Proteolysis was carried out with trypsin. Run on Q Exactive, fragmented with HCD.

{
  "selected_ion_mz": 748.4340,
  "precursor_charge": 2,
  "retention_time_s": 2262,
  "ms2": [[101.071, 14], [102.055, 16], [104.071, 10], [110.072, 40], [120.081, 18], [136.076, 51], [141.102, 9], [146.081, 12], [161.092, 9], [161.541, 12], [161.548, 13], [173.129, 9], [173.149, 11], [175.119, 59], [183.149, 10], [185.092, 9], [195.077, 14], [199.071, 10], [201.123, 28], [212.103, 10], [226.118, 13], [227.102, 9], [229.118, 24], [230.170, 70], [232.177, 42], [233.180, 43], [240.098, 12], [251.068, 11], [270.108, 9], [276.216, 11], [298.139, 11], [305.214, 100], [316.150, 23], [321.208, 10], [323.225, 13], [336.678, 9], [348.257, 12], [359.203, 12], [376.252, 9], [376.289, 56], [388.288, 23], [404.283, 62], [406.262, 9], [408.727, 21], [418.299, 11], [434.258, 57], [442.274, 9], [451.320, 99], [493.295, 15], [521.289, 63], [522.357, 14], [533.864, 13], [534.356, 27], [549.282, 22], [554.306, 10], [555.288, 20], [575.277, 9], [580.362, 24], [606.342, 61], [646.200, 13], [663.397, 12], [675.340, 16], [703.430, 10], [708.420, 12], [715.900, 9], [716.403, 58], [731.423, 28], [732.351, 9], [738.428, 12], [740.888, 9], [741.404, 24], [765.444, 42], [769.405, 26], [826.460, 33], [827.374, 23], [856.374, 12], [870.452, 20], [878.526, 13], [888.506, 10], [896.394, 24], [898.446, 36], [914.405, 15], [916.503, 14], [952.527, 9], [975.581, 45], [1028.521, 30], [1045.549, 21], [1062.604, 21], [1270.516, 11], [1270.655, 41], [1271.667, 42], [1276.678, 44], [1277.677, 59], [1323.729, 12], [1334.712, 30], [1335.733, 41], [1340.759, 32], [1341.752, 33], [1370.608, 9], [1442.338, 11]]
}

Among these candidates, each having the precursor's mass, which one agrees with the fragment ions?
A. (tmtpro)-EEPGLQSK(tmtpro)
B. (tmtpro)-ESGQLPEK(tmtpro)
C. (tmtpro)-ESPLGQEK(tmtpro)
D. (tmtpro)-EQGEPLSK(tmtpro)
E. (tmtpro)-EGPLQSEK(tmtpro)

C, i.e. (tmtpro)-ESPLGQEK(tmtpro). Matched b and y ions: 4 for A, 8 for B, 12 for C, 4 for D and 6 for E.

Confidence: 0.99
Fragment ions: 101.07 imm Q, 102.06 imm E, 305.21 intact tag, 406.26 a(1), 434.26 b(1), 451.32 y(1), 493.30 a(2), 521.29 b(2), 580.36 y(2), 703.43 a(4), 708.42 y(3), 731.42 b(4), 765.44 y(4), 878.53 y(5), 888.51 a(6), 916.50 b(6), 975.58 y(6), 1028.52 b(7)-17, 1045.55 b(7), 1062.60 y(7)